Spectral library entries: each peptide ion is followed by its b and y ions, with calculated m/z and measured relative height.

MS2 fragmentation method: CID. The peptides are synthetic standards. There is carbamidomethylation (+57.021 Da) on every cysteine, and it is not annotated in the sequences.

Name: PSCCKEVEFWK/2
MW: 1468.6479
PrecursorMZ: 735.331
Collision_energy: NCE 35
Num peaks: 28
317.128 2 b5 2+
333.192 34 y2
345.123 6 b3
381.649 2 b6 2+
419.211 1 y6 2+
431.183 2 b7 2+
480.261 60 y3
483.258 1 y7 2+
495.705 1 b8 2+
505.153 13 b4
563.273 7 y8 2+
569.239 9 b9 2+
609.303 38 y4
633.248 32 b5
643.289 99 y9 2+
662.278 34 b10 2+
686.805 100 y10 2+
708.372 44 y5
762.291 17 b6
837.414 42 y6
861.359 36 b7
965.509 26 y7
990.402 62 b8
1125.540 29 y8
1137.470 48 b9
1285.570 12 y9
1323.550 31 b10
1372.602 5 y10

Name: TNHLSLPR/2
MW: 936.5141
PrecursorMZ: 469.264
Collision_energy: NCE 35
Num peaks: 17
175.119 6 y1
216.098 5 b2
272.172 16 y2
277.140 2 b5 2+
293.190 1 y5 2+
353.157 45 b3
361.719 100 y6 2+
382.208 4 b7 2+
385.256 12 y3
418.741 10 y7 2+
472.288 5 y4
553.273 6 b5
585.372 50 y5
666.357 10 b6
722.431 21 y6
763.410 2 b7
836.474 1 y7

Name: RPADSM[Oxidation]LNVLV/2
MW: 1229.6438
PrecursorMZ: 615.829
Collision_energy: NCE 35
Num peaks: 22
231.170 6 y2
254.161 1 b2
264.132 1 b5 2+
325.198 5 b3
330.239 1 y3
394.192 1 b7 2+
440.225 1 b4
444.282 1 y4
451.213 3 b8 2+
500.748 45 b9 2+
527.257 3 b5
557.290 100 b10 2+
557.366 100 y5
674.293 1 b6
704.401 1 y6
787.377 1 b7
791.433 1 y7
901.420 4 b8
906.460 9 y8
977.497 1 y9
1000.488 19 b9
1113.572 2 b10

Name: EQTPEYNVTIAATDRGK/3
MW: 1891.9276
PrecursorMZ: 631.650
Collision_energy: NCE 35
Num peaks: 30
238.135 1 y4 2+
258.108 1 b2
324.177 4 y6 2+
359.156 1 b3
360.235 1 y3
416.238 1 y8 2+
456.209 1 b4
466.762 1 y9 2+
475.262 1 y4
516.296 1 y10 2+
573.317 2 y11 2+
576.310 1 y5
585.251 1 b5
647.347 1 y6
654.849 6 y12 2+
718.384 1 y7
719.370 3 y13 2+
767.897 100 y14 2+
818.420 24 y15 2+
831.468 1 y8
862.358 1 b7
873.918 1 b16 2+
882.450 1 y16 2+
932.516 1 y9
961.426 1 b8
1031.584 1 y10
1062.474 1 b9
1145.627 1 y11
1175.558 1 b10
1246.595 1 b11

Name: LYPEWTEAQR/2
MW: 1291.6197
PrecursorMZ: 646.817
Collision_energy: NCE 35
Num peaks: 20
277.155 3 b2
303.178 1 y2
374.207 1 b3
374.215 1 y3
395.696 1 y6 2+
460.217 1 y7 2+
503.250 2 b4
503.257 2 y4
508.743 100 y8 2+
590.275 1 y9 2+
604.305 2 y5
689.329 1 b5
790.377 3 b6
790.384 3 y6
919.420 1 b7
919.427 1 y7
990.457 1 b8
1016.480 14 y8
1118.515 1 b9
1179.543 1 y9

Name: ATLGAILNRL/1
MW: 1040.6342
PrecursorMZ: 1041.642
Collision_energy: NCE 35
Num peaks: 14
288.203 1 y2
343.198 3 b4
402.246 8 y3
414.235 13 b5
515.330 10 y4
527.319 17 b6
628.414 6 y5
640.403 8 b7
699.451 7 y6
754.446 5 b8
756.473 17 y7
869.557 16 y8
910.547 100 b9
970.604 4 y9

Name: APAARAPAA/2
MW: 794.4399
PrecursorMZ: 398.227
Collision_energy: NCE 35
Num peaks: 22
161.092 1 y2
169.097 15 b2
234.140 1 b5 2+
240.134 6 b3
243.145 1 y5 2+
258.145 6 y3
269.658 2 b6 2+
278.664 1 y6 2+
311.171 3 b4
314.182 7 y7 2+
318.185 9 b7 2+
329.182 3 y4
353.703 40 b8 2+
362.709 100 y8 2+
467.272 4 b5
485.283 5 y5
538.310 10 b6
556.320 12 y6
627.357 45 y7
635.362 1 b7
706.399 2 b8
724.410 2 y8

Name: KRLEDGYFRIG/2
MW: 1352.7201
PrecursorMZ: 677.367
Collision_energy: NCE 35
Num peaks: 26
189.123 1 y2
285.203 4 b2
328.182 1 y5 2+
345.224 1 y3
350.193 1 b6 2+
398.287 2 b3
414.206 1 y7 2+
431.725 1 b7 2+
492.293 3 y4
505.259 2 b8 2+
527.330 10 b4
535.269 1 y9 2+
583.309 19 b9 2+
613.320 18 y10 2+
639.851 4 b10 2+
642.357 85 b5
655.356 3 y5
699.378 1 b6
712.378 100 y6
827.405 11 y7
862.442 3 b7
956.447 4 y8
1009.510 3 b8
1069.531 13 y9
1165.611 1 b9
1225.632 1 y10

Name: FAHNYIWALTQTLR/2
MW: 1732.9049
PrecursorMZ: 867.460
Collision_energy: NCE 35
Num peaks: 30
288.203 1 y2
356.172 6 b3
389.251 4 y3
466.724 1 b7 2+
470.215 6 b4
517.309 7 y4
551.324 1 y9 2+
609.309 1 b10 2+
618.357 21 y5
633.278 22 b5
673.338 1 b11 2+
689.878 2 y11 2+
731.441 19 y6
746.362 38 b6
758.407 100 y12 2+
793.926 6 y13 2+
802.478 33 y7
932.441 17 b7
988.557 68 y8
1003.478 13 b8
1101.641 37 y9
1116.562 15 b9
1217.610 6 b10
1264.705 18 y10
1345.669 3 b11
1378.748 19 y11
1446.716 1 b12
1515.807 1 y12
1559.801 1 b13
1586.844 1 y13